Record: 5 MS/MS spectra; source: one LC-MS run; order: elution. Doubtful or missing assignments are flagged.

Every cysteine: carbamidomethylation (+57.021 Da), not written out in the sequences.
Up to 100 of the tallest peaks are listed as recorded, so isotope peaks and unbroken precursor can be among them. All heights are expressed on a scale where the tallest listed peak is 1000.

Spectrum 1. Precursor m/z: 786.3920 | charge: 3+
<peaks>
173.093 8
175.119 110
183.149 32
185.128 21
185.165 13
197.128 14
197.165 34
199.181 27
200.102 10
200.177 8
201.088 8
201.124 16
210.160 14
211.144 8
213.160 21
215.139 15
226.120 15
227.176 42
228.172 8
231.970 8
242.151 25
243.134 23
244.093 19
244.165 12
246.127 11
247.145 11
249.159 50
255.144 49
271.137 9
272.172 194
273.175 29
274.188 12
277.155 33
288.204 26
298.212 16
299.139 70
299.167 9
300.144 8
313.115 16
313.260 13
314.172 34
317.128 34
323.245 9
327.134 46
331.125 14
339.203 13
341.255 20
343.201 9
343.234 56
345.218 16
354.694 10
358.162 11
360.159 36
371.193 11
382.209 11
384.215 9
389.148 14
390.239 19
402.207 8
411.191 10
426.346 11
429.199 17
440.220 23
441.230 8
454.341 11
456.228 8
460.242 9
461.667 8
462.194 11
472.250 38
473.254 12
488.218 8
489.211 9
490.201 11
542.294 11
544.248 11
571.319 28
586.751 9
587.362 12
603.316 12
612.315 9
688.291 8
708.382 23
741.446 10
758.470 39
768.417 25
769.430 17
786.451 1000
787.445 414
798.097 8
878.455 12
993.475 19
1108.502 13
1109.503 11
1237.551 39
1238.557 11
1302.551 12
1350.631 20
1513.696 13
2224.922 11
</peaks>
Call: KVILYYYLEDDSM[+15.9949]HVAEPR (prob. 99%)
Theoretical neutral mass: 2356.1409 Da
Explained intensity: 24%
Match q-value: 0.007
Protein match: RIB72 protein (CHLRE_02g091700v5, Q8LKK4)
Residues: 118-136
Neutral mass: 2356.154 Da
Fragment assignments: {"175.119": "y1", "200.177": "a2", "210.160": "b2-H2O", "211.144": "b2-NH3", "228.172": "b2", "255.144": "y2-NH3", "272.172": "y2", "273.175": "y2 iso1", "277.155": "y5-H2O++", "313.260": "a3", "323.245": "b3-H2O", "341.255": "b3", "354.694": "y6++", "358.162": "int(LED)", "390.239": "int(ILY)", "426.346": "a4", "440.220": "int(LYY)", "454.341": "b4", "472.250": "y4", "473.254": "y4 iso1", "490.201": "int(YYY)", "571.319": "y5", "586.751": "y10++", "708.382": "y6", "993.475": "y9-CH4SO", "1108.502": "y10-CH4SO", "1109.503": "y10-CH4SO iso1", "1237.551": "y11-CH4SO", "1238.557": "y11-CH4SO iso1", "1350.631": "y12-CH4SO", "1513.696": "y13-CH4SO"}

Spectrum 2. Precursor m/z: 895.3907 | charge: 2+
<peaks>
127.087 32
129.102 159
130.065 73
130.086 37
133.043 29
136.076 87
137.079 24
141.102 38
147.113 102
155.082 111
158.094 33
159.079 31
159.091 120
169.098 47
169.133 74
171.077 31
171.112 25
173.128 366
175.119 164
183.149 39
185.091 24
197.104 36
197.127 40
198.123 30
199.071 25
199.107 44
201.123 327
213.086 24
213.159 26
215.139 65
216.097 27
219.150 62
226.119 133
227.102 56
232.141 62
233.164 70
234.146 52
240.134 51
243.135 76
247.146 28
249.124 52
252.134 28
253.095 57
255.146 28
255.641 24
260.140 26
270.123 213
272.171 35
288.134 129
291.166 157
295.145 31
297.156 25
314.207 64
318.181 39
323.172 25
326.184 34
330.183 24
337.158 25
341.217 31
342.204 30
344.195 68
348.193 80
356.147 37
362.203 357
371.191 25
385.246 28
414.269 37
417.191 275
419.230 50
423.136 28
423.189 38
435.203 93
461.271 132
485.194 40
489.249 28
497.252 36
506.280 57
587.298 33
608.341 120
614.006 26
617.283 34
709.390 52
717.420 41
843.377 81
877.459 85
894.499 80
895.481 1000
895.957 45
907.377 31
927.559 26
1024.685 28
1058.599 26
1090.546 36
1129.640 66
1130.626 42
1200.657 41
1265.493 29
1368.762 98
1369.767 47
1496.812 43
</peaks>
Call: TVLFFDCPEEEM[+15.9949]EK (prob. 99%)
Theoretical neutral mass: 1788.7586 Da
Explained intensity: 20%
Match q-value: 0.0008
Neutral mass: 1788.767 Da
Fragment assignments: {"129.102": "y1-H2O", "130.086": "y1-NH3", "133.043": "imm(C(cam))", "147.113": "y1", "173.128": "a2", "201.123": "b2", "314.207": "b3", "423.189": "y3", "461.271": "b4", "608.341": "b5", "843.377": "y7-CH4SO", "907.377": "y7", "1265.493": "y10-CH4SO"}

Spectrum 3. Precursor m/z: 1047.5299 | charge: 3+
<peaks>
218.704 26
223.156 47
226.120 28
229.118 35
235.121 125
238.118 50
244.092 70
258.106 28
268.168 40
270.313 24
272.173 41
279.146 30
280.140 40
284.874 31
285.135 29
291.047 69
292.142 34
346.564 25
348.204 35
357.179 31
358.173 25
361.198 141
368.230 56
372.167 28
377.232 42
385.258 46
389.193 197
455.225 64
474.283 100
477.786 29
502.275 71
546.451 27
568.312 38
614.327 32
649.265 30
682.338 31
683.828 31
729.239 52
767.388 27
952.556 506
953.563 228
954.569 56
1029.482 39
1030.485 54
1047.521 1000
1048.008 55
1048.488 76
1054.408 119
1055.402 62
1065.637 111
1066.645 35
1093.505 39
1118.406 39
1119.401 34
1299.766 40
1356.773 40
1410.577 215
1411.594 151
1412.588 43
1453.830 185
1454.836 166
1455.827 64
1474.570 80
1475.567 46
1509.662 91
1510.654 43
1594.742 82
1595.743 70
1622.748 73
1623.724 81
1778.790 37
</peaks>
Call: CMACDRPLDQLDVLPGPHIPTQQLPIR (prob. 60%)
Neutral mass: 3139.568 Da
Fragment assignments: {"292.142": "int(GPH)", "348.204": "int(PHI)", "357.179": "int(LDQ)", "358.173": "int(TQQ)", "368.230": "y3-NH3", "385.258": "y3", "389.193": "int(PGPH)", "455.225": "int(PTQQ)", "502.275": "int(PGPHI)", "568.312": "int(PTQQL)", "682.338": "int(PLDQLD)", "952.556": "y8", "953.563": "y8 iso1", "954.569": "y8 iso2", "1029.482": "b18-H2O++", "1065.637": "y9", "1066.645": "y9 iso1", "1299.766": "y11", "1356.773": "y12", "1453.830": "y13", "1454.836": "y13 iso1", "1455.827": "y13 iso2"}

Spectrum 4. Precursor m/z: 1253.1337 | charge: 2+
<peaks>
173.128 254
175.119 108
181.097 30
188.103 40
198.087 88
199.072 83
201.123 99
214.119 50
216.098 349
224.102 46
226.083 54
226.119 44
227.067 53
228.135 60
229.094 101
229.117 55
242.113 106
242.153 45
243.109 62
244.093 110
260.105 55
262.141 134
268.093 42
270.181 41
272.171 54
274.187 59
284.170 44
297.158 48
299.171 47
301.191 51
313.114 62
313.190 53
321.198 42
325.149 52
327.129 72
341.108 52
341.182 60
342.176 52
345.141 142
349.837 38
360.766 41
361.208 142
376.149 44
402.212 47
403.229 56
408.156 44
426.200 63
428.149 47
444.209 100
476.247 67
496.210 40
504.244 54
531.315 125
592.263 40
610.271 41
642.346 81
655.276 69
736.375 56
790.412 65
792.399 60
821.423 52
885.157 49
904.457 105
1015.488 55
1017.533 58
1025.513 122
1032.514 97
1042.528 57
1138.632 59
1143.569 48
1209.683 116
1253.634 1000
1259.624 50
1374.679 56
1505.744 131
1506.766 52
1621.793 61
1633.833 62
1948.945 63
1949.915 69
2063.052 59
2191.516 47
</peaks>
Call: SLQDNTNVFINNIQNMQGLVDK (prob. 90%)
Theoretical neutral mass: 2504.2329 Da
Explained intensity: 23%
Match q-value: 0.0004
Protein match: Intraflagellar transport particle protein IFT20 (IFT20, Q8LLV9)
Residues: 29-50
Neutral mass: 2504.253 Da
Fragment assignments: {"173.128": "a2", "201.123": "b2", "262.141": "y2", "270.181": "int(GLV)", "299.171": "int(QGL)", "301.191": "a3", "342.176": "int(INN)", "361.208": "y3", "426.200": "b4-H2O", "444.209": "b4", "531.315": "y5", "642.346": "y6-NH3", "790.412": "y7", "904.457": "y8", "1015.488": "y9-NH3", "1032.514": "y9", "1633.833": "y14"}

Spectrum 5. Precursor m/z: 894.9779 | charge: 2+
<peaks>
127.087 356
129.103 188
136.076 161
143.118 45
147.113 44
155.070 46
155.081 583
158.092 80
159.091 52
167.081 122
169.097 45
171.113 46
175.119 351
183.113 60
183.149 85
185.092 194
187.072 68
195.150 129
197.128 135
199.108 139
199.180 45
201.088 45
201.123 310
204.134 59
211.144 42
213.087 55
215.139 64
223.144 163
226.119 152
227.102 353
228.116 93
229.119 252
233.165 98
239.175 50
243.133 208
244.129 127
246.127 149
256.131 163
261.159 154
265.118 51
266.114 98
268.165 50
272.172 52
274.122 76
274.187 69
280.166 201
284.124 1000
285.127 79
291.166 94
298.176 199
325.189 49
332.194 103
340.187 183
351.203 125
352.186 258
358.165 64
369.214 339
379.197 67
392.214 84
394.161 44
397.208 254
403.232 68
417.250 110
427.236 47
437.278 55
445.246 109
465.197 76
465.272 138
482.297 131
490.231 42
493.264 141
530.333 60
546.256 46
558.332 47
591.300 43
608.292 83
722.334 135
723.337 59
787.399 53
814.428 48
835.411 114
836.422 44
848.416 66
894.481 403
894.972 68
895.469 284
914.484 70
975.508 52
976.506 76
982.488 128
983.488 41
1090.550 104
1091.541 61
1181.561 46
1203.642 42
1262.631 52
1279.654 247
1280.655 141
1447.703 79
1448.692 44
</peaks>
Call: GPELLPSIFLNDTTSGK (prob. 99%)
Theoretical neutral mass: 1787.9305 Da
Explained intensity: 43%
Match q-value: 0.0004
Protein match: Uncharacterized protein (CHLRE_01g017650v5, A0A2K3E5X9)
Residues: 244-260
Neutral mass: 1787.941 Da
Fragment assignments: {"127.087": "a2", "129.103": "y1-H2O", "147.113": "y1", "155.081": "b2", "204.134": "y2", "256.131": "a3", "266.114": "b3-H2O", "280.166": "int(LPS-H2O)", "284.124": "b3", "285.127": "b3 iso1", "291.166": "y3", "298.176": "int(LPS)", "340.187": "int(PEL)", "369.214": "a4", "379.197": "b4-H2O", "392.214": "y4", "397.208": "b4", "445.246": "int(PSIF)", "490.231": "int(FLND)", "493.264": "y5", "558.332": "int(PSIFL)", "608.292": "y6", "722.334": "y7", "723.337": "y7 iso1", "835.411": "y8", "836.422": "y8 iso1", "894.972": "prec++", "982.488": "y9", "983.488": "y9 iso1", "1262.631": "y12-NH3", "1279.654": "y12", "1280.655": "y12 iso1"}

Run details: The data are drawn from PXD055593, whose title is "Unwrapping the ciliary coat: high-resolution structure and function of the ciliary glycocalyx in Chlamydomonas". The sample material stems from Chlamydomonas reinhardtii. The sample: strain: M32; genotype: wild type; material: isolated cilia. The peptides come from proteins digested with trypsin. Instrument and fragmentation method: Q Exactive HF, HCD.